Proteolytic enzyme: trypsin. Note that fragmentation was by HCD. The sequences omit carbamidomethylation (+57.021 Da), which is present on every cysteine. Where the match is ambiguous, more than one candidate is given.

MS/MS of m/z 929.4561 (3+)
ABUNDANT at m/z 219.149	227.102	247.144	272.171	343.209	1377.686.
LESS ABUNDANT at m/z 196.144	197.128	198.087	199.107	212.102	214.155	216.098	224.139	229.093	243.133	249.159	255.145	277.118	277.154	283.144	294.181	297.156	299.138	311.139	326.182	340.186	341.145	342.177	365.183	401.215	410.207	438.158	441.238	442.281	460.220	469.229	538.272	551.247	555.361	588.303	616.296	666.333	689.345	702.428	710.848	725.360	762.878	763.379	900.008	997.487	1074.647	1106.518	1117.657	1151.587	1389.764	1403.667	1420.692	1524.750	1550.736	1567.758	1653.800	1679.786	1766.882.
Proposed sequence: not identified